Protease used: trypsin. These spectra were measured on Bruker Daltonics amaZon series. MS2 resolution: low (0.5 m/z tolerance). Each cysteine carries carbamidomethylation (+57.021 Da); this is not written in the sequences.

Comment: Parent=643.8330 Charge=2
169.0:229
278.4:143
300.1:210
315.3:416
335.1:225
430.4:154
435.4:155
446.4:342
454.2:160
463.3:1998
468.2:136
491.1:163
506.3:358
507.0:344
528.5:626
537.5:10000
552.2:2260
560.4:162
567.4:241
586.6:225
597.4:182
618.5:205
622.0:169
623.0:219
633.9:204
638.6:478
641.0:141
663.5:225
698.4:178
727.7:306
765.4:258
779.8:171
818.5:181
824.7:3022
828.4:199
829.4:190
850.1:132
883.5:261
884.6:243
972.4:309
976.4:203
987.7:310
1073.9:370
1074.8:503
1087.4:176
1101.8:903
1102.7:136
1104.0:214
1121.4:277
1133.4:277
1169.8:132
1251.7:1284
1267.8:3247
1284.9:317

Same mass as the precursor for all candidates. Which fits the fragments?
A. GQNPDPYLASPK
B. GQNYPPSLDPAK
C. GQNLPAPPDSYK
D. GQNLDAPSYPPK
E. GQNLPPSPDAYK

GQNYPPSLDPAK, listed as B.

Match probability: 99%
Fragment annotation: y8 (824.7), b4 (463.3), y10 (1101.8), y3 (315.3), b4-NH3 (446.4), y9 (987.7), b9 (972.4), b3 (300.1), y4 (430.4), y10 M+1 (1102.7)